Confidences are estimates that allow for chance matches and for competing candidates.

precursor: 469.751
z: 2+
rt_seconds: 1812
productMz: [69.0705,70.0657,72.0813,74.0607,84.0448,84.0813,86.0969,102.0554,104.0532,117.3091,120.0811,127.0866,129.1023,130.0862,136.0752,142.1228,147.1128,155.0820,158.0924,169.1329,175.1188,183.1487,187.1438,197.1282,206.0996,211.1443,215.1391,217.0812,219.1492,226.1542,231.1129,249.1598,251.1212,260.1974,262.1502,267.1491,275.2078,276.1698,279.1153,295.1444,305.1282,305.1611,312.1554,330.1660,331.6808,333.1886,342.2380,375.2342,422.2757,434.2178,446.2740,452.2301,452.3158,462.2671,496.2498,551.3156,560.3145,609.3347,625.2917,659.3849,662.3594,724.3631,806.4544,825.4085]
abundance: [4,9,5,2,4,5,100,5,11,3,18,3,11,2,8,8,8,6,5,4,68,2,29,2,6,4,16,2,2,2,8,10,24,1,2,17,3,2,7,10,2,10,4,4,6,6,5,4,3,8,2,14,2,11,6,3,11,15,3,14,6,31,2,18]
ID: ITDFSLSR (confidence 0.99)
Molecular formula: C41H67N11O14
Monoisotopic mass: 937.4869 Da
Explained intensity: 53%
Bond coverage: 7 of 7
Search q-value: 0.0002
Neutral mass: 937.487 Da
Order taken from the database: none
Peak annotations: 74.0607 imm(T), 86.0969 imm(L/I), 120.0811 imm(F), 158.0924 y1-NH3, 175.1188 y1, 187.1438 a2, 197.1282 b2-H2O, 215.1391 b2, 217.0812 internal TD, 262.1502 y2, 312.1554 b3-H2O, 330.1660 b3, 375.2342 y3, 462.2671 y4, 609.3347 y5, 724.3631 y6, 825.4085 y7

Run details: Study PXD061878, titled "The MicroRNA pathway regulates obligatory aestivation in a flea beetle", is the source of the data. Sample from Psylliodes chrysocephalus. The sample: material: whole body, adult females (pool of 4). Peptides were produced with trypsin as the protease. Fragmentation by HCD; spectra measured on Q Exactive.